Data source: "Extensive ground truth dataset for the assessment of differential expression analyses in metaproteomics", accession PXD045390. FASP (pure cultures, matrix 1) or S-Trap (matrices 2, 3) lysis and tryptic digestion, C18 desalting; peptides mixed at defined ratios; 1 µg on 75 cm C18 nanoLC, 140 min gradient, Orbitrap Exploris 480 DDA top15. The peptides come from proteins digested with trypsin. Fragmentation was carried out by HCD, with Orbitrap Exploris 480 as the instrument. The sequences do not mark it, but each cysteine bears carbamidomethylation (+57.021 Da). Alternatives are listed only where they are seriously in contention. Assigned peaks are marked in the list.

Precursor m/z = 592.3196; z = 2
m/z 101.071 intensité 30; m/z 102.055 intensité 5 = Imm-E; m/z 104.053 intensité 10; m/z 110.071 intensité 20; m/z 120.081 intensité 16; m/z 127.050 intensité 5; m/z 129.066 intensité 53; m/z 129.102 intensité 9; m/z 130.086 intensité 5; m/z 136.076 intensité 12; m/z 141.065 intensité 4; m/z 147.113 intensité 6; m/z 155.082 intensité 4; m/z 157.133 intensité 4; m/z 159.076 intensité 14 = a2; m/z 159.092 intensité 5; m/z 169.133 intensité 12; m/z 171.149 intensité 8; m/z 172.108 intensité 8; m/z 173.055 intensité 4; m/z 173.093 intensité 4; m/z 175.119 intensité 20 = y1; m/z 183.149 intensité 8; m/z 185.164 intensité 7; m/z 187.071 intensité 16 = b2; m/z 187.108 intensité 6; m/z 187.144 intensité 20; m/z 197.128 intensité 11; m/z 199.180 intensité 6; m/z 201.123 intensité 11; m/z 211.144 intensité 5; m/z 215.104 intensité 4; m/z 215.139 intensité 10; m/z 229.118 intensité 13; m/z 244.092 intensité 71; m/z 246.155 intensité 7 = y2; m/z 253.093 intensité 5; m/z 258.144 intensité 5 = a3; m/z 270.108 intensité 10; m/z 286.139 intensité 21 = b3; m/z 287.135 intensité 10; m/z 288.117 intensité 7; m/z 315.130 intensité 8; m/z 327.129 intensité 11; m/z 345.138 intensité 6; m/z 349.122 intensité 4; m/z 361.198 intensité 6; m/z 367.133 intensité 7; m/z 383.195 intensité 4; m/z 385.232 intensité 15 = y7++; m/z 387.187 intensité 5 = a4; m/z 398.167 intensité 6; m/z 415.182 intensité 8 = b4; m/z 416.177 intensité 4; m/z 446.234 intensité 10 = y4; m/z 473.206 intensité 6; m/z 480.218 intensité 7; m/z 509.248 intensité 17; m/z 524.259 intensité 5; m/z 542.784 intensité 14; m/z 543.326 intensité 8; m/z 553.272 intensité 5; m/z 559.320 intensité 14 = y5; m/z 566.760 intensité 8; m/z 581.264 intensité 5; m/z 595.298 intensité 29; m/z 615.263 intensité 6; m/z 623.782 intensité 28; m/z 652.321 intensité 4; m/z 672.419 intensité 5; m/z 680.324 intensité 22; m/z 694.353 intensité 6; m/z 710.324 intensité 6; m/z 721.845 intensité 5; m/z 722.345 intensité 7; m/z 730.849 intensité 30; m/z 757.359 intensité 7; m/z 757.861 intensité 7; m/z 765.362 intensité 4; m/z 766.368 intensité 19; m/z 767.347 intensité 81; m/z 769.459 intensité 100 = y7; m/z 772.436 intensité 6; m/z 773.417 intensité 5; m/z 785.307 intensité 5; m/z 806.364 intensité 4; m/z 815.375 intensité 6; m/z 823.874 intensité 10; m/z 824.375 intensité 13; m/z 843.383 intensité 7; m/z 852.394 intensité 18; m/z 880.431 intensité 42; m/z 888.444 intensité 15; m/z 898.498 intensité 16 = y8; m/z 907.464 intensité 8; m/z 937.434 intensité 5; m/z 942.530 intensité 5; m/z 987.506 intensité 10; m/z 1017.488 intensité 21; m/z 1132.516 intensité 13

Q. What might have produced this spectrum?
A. ADVEPILAEAR
Estimated confidence: near certain
Probably mixed in: AGDATINDHLGDAYWR, charge 3, m/z 592.28; its peaks: b2 129.066, b3 244.092, b4 315.130, y2 361.198, b5 416.177, y3 524.259, y4 595.298, y5 710.324, y6 767.347, y7 880.431, y8 1017.488, y9 1132.516